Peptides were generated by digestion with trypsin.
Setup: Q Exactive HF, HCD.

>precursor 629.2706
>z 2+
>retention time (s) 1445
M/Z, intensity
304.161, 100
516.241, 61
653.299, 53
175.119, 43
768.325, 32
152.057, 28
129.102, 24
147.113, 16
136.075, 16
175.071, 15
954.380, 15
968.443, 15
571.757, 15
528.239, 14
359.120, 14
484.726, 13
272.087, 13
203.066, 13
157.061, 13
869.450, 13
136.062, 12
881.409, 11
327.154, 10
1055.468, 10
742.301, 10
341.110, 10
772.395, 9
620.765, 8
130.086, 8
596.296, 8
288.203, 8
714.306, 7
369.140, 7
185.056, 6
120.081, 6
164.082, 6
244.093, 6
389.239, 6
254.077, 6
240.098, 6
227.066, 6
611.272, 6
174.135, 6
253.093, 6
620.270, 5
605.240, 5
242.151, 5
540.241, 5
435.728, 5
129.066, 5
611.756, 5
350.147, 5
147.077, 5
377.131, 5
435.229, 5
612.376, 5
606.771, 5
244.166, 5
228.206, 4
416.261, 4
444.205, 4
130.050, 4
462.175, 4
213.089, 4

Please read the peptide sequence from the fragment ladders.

Neutral precursor mass: 1256.527 Da, from m/z 629.2706 at charge 2+.

y ions, from the C-terminus, starting at water plus a proton (19.018):
y1 175.119: +156.101 = R
y2 304.161: +129.042 = E
y4 516.241: +212.080 = possibly D + P (order not shown)
y5 653.299: +137.058 = H
y6 768.325: +115.026 = D
y7 881.409: +113.084 = L/I
y8 968.443: +87.034 = S
y9 1055.468: +87.025 = S
From the last y ion up to MH+: 202.07 = possibly A + M, or D + S (order not shown)

Start at 1.007 (a proton) and follow the b series from the N-terminus:
b2 203.066: +202.059 = possibly A + M, or D + S (order not shown)
b4 377.131: +174.065 = a gap consistent with S + S
b6 605.240: +228.109 = possibly D + L/I, or E + V, or M + P (order not shown)
b7 742.301: +137.061 = H
b9 954.380: +212.079 = possibly D + P (order not shown)
From the final b ion to the full peptide (MH+, water subtracted): 285.14 = possibly E + R, or V + W (order not shown)

That gives {202.059}SSLDH{212.079}ER; these steps do not settle the rest. Any L could be I.

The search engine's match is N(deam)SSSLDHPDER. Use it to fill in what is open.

202.059 Da is N(deam)S, whose residues add up to 202.059.
212.079 Da is PD, whose residues add up to 212.080.
The peptide's calculated mass is 1256.527 Da.

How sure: firm
Peaks accounted for: 175.119 y1+ | 304.161 y2+ | 516.241 y4+ | 653.299 y5+ | 327.154 y5++ | 768.325 y6+ | 881.409 y7+ | 968.443 y8+ | 484.726 y8++ | 1055.468 y9+ | 528.239 y9++ | 571.757 y10++ | 203.066 b2+ | 377.131 b4+ | 605.240 b6+ | 742.301 b7+ | 954.380 b9+ | 185.056 b2-H2O+ | 272.087 b3-H2O+ | 359.120 b4-H2O+ | 175.071 a2+ | 714.306 a7+ | 620.270 parent-H2O++ | 213.089 internal PD | 253.093 internal DH | 350.147 internal DHP